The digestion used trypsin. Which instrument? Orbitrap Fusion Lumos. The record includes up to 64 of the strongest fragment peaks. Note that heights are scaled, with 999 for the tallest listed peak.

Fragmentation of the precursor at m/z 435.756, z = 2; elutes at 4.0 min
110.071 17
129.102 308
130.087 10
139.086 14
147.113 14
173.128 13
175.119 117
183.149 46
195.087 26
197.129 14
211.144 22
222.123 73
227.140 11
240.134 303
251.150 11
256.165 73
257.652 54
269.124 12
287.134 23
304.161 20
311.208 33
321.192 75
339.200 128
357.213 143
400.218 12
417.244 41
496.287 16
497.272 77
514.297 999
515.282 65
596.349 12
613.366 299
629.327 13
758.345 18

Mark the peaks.
175.119 y1 +R, 304.161 y2 +E, 417.244 y3 +L, 514.297 y4 +P, 257.652 y4++, 613.366 y5 +V, 357.213 b3 +EKV, 287.134 y2-NH3, 400.218 y3-NH3, 496.287 y4-H2O, 497.272 y4-NH3, 240.134 b2-H2O, 339.200 b3-H2O, 183.149 internal PL-CO, 197.129 internal VP, 211.144 internal PL

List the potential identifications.
#1 EKVPLER (confidence 99%)

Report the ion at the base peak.
That peak, m/z 514.297, is y4: the last 4 residues (PLER), charge 1+.

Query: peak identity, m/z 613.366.
The ion at m/z 613.366 is y5, corresponding to the last 5 residues (VPLER), charge 1+.